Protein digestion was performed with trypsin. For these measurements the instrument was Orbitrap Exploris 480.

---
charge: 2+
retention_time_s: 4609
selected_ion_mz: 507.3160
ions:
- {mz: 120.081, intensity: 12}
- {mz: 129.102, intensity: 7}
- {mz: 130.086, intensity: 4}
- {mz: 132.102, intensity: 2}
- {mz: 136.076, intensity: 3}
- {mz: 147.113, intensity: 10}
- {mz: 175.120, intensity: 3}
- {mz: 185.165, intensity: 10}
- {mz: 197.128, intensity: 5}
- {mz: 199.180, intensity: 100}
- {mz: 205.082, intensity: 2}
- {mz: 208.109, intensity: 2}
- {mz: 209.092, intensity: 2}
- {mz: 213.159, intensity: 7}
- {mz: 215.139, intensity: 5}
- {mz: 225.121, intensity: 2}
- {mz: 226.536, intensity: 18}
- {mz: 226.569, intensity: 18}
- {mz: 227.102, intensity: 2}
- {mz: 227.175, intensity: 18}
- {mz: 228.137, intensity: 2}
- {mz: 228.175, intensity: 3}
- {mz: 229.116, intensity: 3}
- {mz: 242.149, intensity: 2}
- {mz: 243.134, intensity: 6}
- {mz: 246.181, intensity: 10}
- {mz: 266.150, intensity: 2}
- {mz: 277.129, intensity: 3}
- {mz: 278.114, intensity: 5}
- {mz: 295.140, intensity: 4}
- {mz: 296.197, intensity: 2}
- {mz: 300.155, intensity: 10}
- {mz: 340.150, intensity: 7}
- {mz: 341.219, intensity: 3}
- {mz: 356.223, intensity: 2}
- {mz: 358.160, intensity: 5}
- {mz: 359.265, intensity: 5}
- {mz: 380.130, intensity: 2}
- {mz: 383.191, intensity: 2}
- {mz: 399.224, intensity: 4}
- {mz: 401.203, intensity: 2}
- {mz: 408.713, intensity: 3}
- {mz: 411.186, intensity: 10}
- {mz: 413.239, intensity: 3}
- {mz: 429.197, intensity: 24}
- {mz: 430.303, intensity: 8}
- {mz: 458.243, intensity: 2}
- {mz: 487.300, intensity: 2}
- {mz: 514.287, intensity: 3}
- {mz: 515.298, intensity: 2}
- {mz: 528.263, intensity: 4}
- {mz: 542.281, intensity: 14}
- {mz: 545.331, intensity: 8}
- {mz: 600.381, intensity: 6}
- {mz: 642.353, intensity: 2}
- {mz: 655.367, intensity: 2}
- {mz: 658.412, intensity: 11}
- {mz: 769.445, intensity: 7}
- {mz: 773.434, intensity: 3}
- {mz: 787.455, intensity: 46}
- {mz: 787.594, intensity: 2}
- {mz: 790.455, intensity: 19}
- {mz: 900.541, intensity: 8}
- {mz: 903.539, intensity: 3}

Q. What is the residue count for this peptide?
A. It contains 9 residues.

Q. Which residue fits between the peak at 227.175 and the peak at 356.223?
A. For a gap of 129.048, the match is glutamate (E), with residue mass 129.043.

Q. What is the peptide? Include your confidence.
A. LIEIDALVK
P(correct): 99%

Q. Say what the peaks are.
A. 147.113 [y1]; 246.181 [y2]; 359.265 [y3]; 430.303 [y4]; 545.331 [y5]; 658.412 [y6]; 787.455 [y7]; 900.541 [y8]; 227.175 [b2]; 356.223 [b3]; 655.367 [b6]; 129.102 [y1-H2O]; 130.086 [y1-NH3]; 769.445 [y7-H2O]; 199.180 [a2]; 185.165 [int(LV-CO)]; 213.159 [int(LV)]; 215.139 [int(IE-CO)]; 225.121 [int(IE-H2O)]; 229.116 [int(ID)]; 243.134 [int(IE)]; 300.155 [int(IDA)]; 340.150 [int(EID-H2O)]; 358.160 [int(EID)]; 399.224 [int(DALV)]; 413.239 [int(IDAL)]; 429.197 [int(EIDA)]

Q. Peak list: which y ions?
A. y1, y2, y3, y4, y5, y6, y7 and y8.